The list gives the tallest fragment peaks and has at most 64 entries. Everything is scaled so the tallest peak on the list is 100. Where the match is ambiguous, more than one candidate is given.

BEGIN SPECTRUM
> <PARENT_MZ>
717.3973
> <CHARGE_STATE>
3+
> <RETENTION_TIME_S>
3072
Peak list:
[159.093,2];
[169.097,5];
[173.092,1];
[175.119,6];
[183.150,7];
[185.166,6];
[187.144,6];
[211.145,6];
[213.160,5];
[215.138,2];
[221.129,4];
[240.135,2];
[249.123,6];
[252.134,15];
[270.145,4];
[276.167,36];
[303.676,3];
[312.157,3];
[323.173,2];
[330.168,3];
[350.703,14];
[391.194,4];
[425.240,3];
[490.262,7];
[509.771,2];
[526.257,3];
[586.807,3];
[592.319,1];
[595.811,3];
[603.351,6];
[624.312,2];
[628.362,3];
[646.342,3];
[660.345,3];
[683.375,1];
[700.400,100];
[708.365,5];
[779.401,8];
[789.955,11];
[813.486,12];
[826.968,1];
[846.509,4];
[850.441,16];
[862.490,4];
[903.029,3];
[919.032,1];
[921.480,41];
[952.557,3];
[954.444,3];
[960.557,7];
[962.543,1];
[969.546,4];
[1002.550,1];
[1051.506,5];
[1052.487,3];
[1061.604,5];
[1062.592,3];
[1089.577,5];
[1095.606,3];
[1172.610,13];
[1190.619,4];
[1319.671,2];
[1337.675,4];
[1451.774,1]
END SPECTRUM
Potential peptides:
1) DTLLQHAAAPATFLPLVDTR: 0.99
Calculated mass: 2149.1532 Da
Error: +7.9 ppm
Neutral mass: 2149.170 Da
Peak annotations:
175.119	y1
276.167	y2
391.194	y3
490.262	y4
603.351	y5
700.400	y6
350.703	y6^2+
813.486	y7
960.557	y8
1061.604	y9
330.168	b3
708.365	b6
779.401	b7
850.441	b8
921.480	b9
509.771	b10^2+
1089.577	b11
1190.619	b12
595.811	b12^2+
1337.675	b13
683.375	y6-17
312.157	b3-18
425.240	b4-18
1172.610	b12-18
586.807	b12-18^2+
1319.671	b13-18
660.345	b13-18^2+
169.097	int(AP)
173.092	int(AT)
183.150	int(LP-28)
185.166	int(LV-28)
187.144	int(TL-28)
211.145	int(LP)
213.160	int(LV)
215.138	int(TL)
221.129	int(TF-28)
240.135	int(AAP)
249.123	int(TF)
252.134	int(PAT-18)
270.145	int(PAT)

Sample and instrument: Sample source (organism): Burkholderia sp. H5.7(2011). Sample details: strain: SRS-46; genome: SAMN08567954; material: cells; treatment: uranyl nitrate; dose: 1000 µM uranium; time: 1 day; medium: 4 M medium with 0.04% yeast extract. The digest was prepared with trypsin. The instrument in this experiment was Q Exactive.